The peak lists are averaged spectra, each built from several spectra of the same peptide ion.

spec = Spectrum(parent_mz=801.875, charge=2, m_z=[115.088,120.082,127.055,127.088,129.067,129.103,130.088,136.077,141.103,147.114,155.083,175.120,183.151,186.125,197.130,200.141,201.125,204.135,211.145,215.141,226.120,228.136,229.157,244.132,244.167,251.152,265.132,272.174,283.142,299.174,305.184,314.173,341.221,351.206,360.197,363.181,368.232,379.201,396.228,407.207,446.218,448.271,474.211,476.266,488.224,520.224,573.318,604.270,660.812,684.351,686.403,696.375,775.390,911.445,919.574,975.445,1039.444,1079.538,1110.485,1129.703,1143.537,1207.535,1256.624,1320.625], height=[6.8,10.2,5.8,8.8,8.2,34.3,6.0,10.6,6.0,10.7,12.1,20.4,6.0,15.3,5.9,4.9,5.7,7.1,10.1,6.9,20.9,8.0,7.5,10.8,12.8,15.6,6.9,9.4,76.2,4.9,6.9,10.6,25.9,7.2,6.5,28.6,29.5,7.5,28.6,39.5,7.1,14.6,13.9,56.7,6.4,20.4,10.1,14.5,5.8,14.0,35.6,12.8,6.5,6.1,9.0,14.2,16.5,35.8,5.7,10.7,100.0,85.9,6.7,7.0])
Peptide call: GPQLPAPNM(+15.99)LM(+15.99)MDR [40%]; else GPQLPAPNM(+15.99)LMM(+15.99)DR [35%]; else GPQLPAPNMLM(+15.99)M(+15.99)DR [25%]
Protein: 3-hydroxydecanoyl-[acyl-carrier-protein] dehydratase (fabA, P0A6Q3); Taxon: Escherichia coli
Peaks accounted for for the leading candidate: {"y10-CH4SO": 1143.537, "y10": 1207.535, "b3": 283.142, "a4": 368.232, "b4": 396.228, "y8 2+": 520.224, "y1": 175.120, "y8": 1039.444, "y10 2+": 604.270, "y8-CH4SO": 975.445, "b2": 155.083, "a2": 127.088, "b4-NH3": 379.201, "y11": 1320.625, "b3-H2O": 265.132, "y11-CH4SO": 1256.624, "y8-CH4SO 2+": 488.224, "y11 2+": 660.812, "y9": 1110.485}

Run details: Species: Escherichia coli. Peptide fragmentation: HCD.